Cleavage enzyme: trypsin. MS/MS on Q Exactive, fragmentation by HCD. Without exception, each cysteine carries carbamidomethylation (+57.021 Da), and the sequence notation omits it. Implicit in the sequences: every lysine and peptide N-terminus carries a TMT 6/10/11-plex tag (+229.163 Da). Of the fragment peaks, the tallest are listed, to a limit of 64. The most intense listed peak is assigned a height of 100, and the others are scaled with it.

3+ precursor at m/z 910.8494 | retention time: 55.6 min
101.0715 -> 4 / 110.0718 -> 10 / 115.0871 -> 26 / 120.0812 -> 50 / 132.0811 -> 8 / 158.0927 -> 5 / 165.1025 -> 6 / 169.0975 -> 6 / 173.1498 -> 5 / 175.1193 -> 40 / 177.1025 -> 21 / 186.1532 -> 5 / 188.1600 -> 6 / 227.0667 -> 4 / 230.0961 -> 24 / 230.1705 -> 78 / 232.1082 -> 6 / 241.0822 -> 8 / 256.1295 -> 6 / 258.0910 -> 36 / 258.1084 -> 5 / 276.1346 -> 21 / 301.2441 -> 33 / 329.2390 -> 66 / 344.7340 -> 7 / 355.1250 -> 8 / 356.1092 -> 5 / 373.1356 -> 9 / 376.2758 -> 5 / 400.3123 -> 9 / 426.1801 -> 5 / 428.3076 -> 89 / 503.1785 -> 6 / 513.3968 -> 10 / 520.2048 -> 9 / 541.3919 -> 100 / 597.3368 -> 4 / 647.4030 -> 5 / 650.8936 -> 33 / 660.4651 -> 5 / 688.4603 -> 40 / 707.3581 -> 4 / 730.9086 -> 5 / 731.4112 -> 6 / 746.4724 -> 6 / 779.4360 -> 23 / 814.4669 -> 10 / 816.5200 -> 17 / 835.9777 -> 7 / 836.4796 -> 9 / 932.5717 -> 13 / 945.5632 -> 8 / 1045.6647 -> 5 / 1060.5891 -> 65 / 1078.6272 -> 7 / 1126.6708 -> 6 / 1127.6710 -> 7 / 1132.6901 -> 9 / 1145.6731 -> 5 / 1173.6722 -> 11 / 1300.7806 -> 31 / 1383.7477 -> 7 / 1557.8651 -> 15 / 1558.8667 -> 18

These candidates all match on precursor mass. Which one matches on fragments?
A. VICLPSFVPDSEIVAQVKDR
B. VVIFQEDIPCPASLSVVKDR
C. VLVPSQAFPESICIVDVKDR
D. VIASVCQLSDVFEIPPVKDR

B
b and y ions with a match: 6 for A, 20 for B, 5 for C and 4 for D.

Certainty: very strong
Marked peaks: 175.12 y1; 647.40 y3; 746.47 y4; 932.57 y6; 1045.66 y7; 1132.69 y8; 1300.78 y10; 650.89 y10^2; 730.91 y11^2; 1557.87 y12; 779.44 y12^2; 835.98 y13^2; 329.24 b1; 428.31 b2; 541.39 b3; 688.46 b4; 816.52 b5; 945.56 b6; 1060.59 b7; 1173.67 b8; 158.09 y1-NH3; 301.24 a1; 400.31 a2; 513.40 a3; 660.47 a4; 1145.67 a8; 169.10 internal PA; 230.10 internal PC-CO; 256.13 internal PAS; 258.09 internal PC; 258.11 internal QE; 276.13 internal FQ; 355.13 internal QED-H2O; 373.14 internal QED; 426.18 internal PCPA; 520.20 internal FQED; 101.07 imm(Q); 120.08 imm(F); 230.17 tag ion; 731.41 y11^2 iso1; 836.48 y13^2 iso1; 1558.87 y12 iso1